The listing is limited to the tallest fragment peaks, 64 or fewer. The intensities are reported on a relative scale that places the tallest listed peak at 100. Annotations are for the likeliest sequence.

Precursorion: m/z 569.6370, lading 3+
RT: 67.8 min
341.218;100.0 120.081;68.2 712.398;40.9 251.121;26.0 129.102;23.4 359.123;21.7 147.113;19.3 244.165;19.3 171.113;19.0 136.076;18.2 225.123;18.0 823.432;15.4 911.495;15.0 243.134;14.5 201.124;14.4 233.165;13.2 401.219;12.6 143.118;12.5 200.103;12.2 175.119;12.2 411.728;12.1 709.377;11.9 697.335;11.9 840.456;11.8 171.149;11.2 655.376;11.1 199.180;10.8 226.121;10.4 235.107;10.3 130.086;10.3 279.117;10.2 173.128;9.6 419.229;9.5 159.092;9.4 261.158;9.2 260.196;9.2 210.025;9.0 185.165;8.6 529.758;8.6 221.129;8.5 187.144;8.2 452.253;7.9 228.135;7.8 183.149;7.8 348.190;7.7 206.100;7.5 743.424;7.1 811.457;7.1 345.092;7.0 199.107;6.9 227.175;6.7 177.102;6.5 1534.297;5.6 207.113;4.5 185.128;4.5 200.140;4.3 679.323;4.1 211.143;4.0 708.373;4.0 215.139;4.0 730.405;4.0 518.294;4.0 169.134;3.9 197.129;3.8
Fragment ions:
mz,ion
147.113,y1 +K
244.165,y2 +P
341.218,y3 +P
171.113,y3^2+
655.376,y6 +SVQ
712.398,y7 +G
840.456,y8 +Q
911.495,y9 +A
279.117,b2 +MF
697.335,b6
129.102,y1-H2O
130.086,y1-NH3
452.253,y4-NH3
348.190,y7-NH3^2+
823.432,y8-NH3
411.728,y8-H2O^2+
679.323,b6-H2O
251.121,a2
185.128,int LA
200.103,int AQ
200.140,int VQ-CO
207.113,int FS-CO
228.135,int VQ
233.165,int FL-CO
235.107,int FS
261.158,int FL
419.229,int SFLA
120.081,imm. F
Matches: {"MFSFLAVAQGSVQPPK": "high"}
Elemental formula: C79H123N19O21S
Monoisotopic mass: 1705.8862 Da
Mass error: +1.8 ppm
Bonds covered: 9 of 15
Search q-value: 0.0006
Protein: Cytosol aminopeptidase (PSYICH_LOCUS6990, A0A9P0CPN5)
Measured neutral mass: 1705.889 Da
Residues the ladder does not order: M1-F2, S3-A6, S11-Q13

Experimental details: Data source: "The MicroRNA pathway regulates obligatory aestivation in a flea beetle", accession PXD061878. The analysed material came from Psylliodes chrysocephalus. The sample: material: whole body, adult females (pool of 4). Peptides were generated by digestion with trypsin. Precursors were fragmented using HCD; instrument: Q Exactive.